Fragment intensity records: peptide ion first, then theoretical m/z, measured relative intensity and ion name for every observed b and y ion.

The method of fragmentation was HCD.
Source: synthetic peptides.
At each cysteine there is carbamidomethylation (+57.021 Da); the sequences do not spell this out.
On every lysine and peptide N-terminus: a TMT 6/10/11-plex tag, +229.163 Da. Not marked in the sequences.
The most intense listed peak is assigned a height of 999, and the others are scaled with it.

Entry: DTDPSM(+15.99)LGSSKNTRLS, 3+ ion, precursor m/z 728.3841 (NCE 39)
(219.1339 20) y2
(345.1971 220) b1
(375.2350 40) y3
(446.2448 70) b2
(474.2954 30) y6^2
(476.2827 30) y4
(517.8114 60) y7^2
(561.2718 999) b3
(589.8382 50) y9^2
(590.3256 50) y5
(646.3802 60) y10^2
(658.3245 20) b4
(745.3566 90) b5
(811.9403 40) y13^2
(892.3920 10) b6
(983.0092 80) b14^2
(1121.6476 20) y8
(1178.6691 40) y9
(1291.7532 20) y10

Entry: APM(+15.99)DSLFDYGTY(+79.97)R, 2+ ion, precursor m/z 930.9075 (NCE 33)
(175.1190 130) y1
(301.2073 999) b1
(398.2601 20) b2
(418.1486 30) y2
(501.1919 20) y7^2
(519.1963 20) y3
(545.2955 30) b3
(576.2178 110) y4
(660.3224 190) b4
(739.2811 849) y5
(747.3544 30) b5
(780.8074 50) y12^2
(854.3080 70) y6
(860.4385 60) b6
(1001.3765 70) y7
(1007.5070 20) b7
(1114.4604 20) y8
(1122.5339 150) b8
(1201.4926 220) y9
(1316.5195 30) y10
(1560.6077 60) y12

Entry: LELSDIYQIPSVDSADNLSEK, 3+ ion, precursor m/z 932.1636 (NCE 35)
(343.2543 170) b1
(376.2757 480) y1
(472.2969 150) b2
(505.3183 140) y2
(585.3809 130) b3
(592.3503 430) y3
(672.4130 90) b4
(705.4344 120) y4
(745.8804 80) y12^2
(787.4399 999) b5
(819.4774 230) y5
(900.5240 919) b6
(934.5043 150) y6
(1005.5414 80) y7
(1063.5873 450) b7
(1092.5735 150) y8
(1191.6459 529) b8
(1207.6003 190) y9
(1304.7300 170) b9
(1306.6688 60) y10
(1393.7008 40) y11
(1490.7535 370) y12
(1603.8376 40) y13

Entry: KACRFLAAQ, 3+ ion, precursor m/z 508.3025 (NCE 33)
(147.0764 999) y1
(218.1135 320) y2
(289.1506 30) y3
(294.2177 150) b1^2
(329.7362 60) b2^2
(409.7516 50) b3^2
(487.8021 80) b4^2
(561.3363 80) b5^2
(617.8784 270) b6^2
(653.3969 739) b7^2
(688.9155 699) b8^2
(936.4720 60) y8

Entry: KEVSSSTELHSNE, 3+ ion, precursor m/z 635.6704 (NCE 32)
(148.0604 60) y1
(262.1034 20) y2
(349.1354 40) y3
(358.7390 80) b2^2
(408.2732 50) b3^2
(451.7892 20) b4^2
(486.1943 100) y4
(495.3052 30) b5^2
(538.8212 40) b6^2
(589.3451 130) b7^2
(599.2784 30) y5
(653.8664 999) b8^2
(710.4084 829) b9^2
(778.9379 40) b10^2
(1419.8096 20) b9

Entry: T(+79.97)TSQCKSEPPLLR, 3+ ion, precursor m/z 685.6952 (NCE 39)
(175.1190 649) y1
(288.2030 60) y2
(298.2000 20) y5^2
(401.2871 20) y3
(411.1842 80) b1
(498.3398 70) y4
(512.2319 10) b2
(584.8662 40) y8^2
(595.3926 999) y5
(622.8091 40) b6^2
(664.8815 60) y9^2
(724.4352 30) y6
(728.9108 50) y10^2
(730.8465 100) b8^2
(772.4268 70) y11^2
(779.3729 30) b9^2
(811.4672 100) y7
(822.9507 110) y12^2
(1168.7251 20) y8

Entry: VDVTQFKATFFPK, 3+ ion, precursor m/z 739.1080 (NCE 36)
(329.2386 333) b1
(376.2757 526) y1
(444.2656 386) b2
(473.3285 999) y2
(543.3340 105) b3
(620.3969 315) y3
(638.8869 491) b7^2
(644.3817 123) b4
(648.9077 175) y7^2
(674.4055 263) b8^2
(724.9293 315) b9^2
(767.4653 193) y4
(772.4402 140) b5
(798.4635 333) b10^2
(836.9950 158) y10^2
(868.5130 175) y5
(871.9977 438) b11^2
(886.5292 350) y11^2
(919.5087 123) b6
(939.5501 263) y6
(944.0427 298) y12^2

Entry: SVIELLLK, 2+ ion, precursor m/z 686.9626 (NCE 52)
(317.2022 999) b1
(358.2676 20) y4^2
(376.2757 290) y1
(416.2707 689) b2
(489.3598 170) y2
(529.3547 440) b3
(602.4438 70) y3
(658.3973 689) b4
(715.5280 30) y4
(771.4814 130) b5

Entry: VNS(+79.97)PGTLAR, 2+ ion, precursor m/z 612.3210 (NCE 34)
(175.1190 260) y1
(246.1561 70) y2
(329.2386 190) b1
(359.2401 60) y3
(443.2816 120) b2
(460.2878 30) y4
(517.3093 10) y5
(610.2799 10) b3
(614.3621 999) y6
(764.3541 20) b5
(865.4018 10) b6
(1049.5229 20) b8

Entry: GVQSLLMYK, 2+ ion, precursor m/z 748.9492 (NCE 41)
(287.1917 699) b1
(376.2757 599) y1
(386.2601 569) b2
(514.3187 629) b3
(539.3391 569) y2
(601.3507 999) b4
(670.3796 509) y3
(714.4348 949) b5
(783.4636 290) y4
(827.5188 809) b6
(896.5477 100) y5
(958.5593 290) b7
(983.5797 160) y6
(1111.6383 90) y7
(1121.6227 70) b8
(1210.7067 20) y8

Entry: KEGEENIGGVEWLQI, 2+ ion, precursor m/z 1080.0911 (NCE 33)
(260.1605 110) y2
(373.2445 30) y3
(587.4281 50) b1
(629.8558 110) b7^2
(658.3665 60) b8^2
(686.8773 230) b9^2
(716.4707 50) b2
(736.4115 220) b10^2
(787.4349 70) y6
(800.9328 999) b11^2
(893.9724 320) b12^2
(902.5347 30) b4
(950.5145 240) b13^2
(1014.5618 90) y9
(1031.5774 30) b5
(1145.6202 70) b6
(1258.7043 70) b7
(1315.7258 30) b8
(1372.7473 60) b9
(1471.8157 50) b10
(1600.8583 40) b11

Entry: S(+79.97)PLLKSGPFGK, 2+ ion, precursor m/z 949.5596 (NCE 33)
(376.2757 130) y1
(397.1686 460) b1
(433.2972 100) y2
(589.8685 70) y7^2
(607.3054 50) b3
(646.4105 60) y8^2
(677.4184 100) y4
(702.9526 10) y9^2
(720.3895 70) b4
(733.4147 10) b9^2
(734.4398 180) y5
(751.4789 999) y10^2
(821.4719 270) y6
(1077.6473 30) b5
(1178.7297 100) y7
(1291.8138 40) y8
(1404.8979 10) y9
(1501.9507 110) y10